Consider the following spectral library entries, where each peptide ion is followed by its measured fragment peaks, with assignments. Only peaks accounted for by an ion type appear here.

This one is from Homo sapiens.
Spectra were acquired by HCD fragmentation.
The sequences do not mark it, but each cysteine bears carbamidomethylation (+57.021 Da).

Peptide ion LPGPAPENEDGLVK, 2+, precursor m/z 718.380
129.103=41% "y1-H2O+"
130.087=16% "y1-NH3+"
147.114=34% "y1+"
155.082=21% "int. PG"
183.151=46% "a2+"
185.166=25% "int. LV-CO"
211.145=20% "b2+"
213.161=9% "int. LV"
226.120=20% "int. GPA"
246.183=22% "y2+"
323.173=35% "int. PGPA"
408.266=13% "a5+"
416.288=25% "y4+"
436.257=18% "b5+"
500.756=35% "y9++"
584.798=33% "y11++"
613.312=26% "y12++"
661.837=100% "y13++"
757.375=17% "y7-NH3+"
774.399=9% "y7+"
888.409=19% "b9-NH3+"
1000.504=87% "y9+"
1020.471=8% "b10+"
1077.493=16% "b11+"
1168.583=7% "y11+"
1190.576=23% "b12+"
1225.613=38% "y12+"
Confidence in the match: very high